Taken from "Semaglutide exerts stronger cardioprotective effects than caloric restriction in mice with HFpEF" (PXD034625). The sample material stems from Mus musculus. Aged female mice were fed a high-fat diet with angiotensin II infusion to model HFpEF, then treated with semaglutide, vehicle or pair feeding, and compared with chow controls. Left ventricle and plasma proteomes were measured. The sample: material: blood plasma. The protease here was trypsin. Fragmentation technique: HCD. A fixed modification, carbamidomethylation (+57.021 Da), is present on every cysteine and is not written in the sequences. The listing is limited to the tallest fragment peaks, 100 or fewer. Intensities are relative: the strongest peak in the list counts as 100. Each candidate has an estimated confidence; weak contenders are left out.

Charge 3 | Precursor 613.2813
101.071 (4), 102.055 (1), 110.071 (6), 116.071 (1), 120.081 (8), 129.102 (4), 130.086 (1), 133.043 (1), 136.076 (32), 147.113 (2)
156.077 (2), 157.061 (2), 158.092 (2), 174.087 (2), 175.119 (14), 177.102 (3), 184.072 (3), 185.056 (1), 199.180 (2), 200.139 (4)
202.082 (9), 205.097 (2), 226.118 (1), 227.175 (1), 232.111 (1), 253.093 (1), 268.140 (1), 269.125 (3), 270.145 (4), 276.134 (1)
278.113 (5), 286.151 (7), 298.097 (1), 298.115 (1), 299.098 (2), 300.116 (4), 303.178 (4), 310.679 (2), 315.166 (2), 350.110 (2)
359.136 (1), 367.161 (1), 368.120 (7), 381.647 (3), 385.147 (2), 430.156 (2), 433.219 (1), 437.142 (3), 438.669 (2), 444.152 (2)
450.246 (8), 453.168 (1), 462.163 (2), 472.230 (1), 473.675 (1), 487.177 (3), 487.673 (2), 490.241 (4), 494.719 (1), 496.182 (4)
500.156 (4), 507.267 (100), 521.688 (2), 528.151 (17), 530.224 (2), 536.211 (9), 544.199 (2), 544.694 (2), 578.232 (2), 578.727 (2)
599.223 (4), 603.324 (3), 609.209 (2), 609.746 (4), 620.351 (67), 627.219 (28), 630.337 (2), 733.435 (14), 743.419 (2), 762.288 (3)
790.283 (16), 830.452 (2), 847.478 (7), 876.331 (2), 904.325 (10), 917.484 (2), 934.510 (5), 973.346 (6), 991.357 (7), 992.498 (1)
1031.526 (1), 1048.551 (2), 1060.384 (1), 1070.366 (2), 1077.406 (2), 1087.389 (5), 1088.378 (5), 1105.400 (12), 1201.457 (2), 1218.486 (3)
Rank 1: DDHCVYNSNLLGFQR
ID confidence: firm
Other candidates: none in contention
Molecular formula: C78H116N24O26S | Theoretical neutral mass: 1836.8213 Da | Error: +0.4 ppm | Explained intensity: 86% | Bond coverage: 12 of 14 | Protein match: Alpha-1-acid glycoprotein 3 (Orm3, Q63805) | Protein positions: 87-101 | Observed mass: 1836.822 Da
Identified fragments: imm Q = 101.071; imm H = 110.071; imm F = 120.081; imm C(cam) = 133.043; imm Y = 136.076; y1-NH3 = 158.092; int NS-CO = 174.087; y1 = 175.119; int GF-CO = 177.102; int NS-H2O = 184.072; int LL-CO = 199.180; int NS = 202.082; int GF = 205.097; int LL = 227.175; int DH = 253.093; int FQ = 276.134; int YN = 278.113; y2-NH3 = 286.151; int HC = 298.097; y2 = 303.178; y5++ = 310.679; int SNL = 315.166; b3-H2O = 350.110; b3 = 368.120; y3-NH3 = 433.219; b7-NH3++ = 444.152; y3 = 450.246; b8-H2O++ = 487.177; b8-NH3++ = 487.673; y4-NH3 = 490.241; b8++ = 496.182; a4 = 500.156; y4 = 507.267; b4 = 528.151; b9-H2O++ = 544.199; b9-NH3++ = 544.694; a5 = 599.223; y5-NH3 = 603.324; b5-H2O = 609.209; b10++ = 609.746; y5 = 620.351; b5 = 627.219; y6 = 733.435; a6 = 762.288; b6 = 790.283; y7-NH3 = 830.452; y7 = 847.478; a7 = 876.331; b7 = 904.325; y8-NH3 = 917.484; y8 = 934.510; b8-H2O = 973.346; b8 = 991.357; y9-NH3 = 1031.526; y9 = 1048.551; a9 = 1077.406; b9-H2O = 1087.389; b9-NH3 = 1088.378; b9 = 1105.400; b10-NH3 = 1201.457; b10 = 1218.486